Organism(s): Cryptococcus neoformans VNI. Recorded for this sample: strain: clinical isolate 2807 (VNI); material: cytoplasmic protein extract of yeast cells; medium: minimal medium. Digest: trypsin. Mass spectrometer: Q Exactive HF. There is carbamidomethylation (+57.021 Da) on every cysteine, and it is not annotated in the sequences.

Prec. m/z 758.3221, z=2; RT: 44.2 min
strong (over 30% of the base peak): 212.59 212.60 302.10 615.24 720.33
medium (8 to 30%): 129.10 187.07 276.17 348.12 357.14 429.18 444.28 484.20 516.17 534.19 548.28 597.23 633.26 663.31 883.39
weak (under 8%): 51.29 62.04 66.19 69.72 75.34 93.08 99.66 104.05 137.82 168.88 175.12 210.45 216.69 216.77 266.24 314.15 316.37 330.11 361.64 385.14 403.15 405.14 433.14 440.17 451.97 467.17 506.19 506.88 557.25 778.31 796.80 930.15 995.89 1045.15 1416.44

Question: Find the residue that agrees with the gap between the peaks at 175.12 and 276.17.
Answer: A difference of 101.05 is observed; it matches threonine (T), residue mass 101.05.

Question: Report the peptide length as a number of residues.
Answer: It contains 14 residues.

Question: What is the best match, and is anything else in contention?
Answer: GEDMTVYGDGSQTR (prob. 99%)

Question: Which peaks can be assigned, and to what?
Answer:
175.12,y1+
276.17,y2+
548.28,y5+
663.31,y6+
720.33,y7+
883.39,y8+
187.07,b2+
302.10,b3+
433.14,b4+
534.19,b5+
633.26,b6+
516.17,b5-H2O+
615.24,b6-H2O+
778.31,b7-H2O+
405.14,a4+
506.19,a5+
330.11,int. DMT-H2O
348.12,int. DMT
104.05,immonium M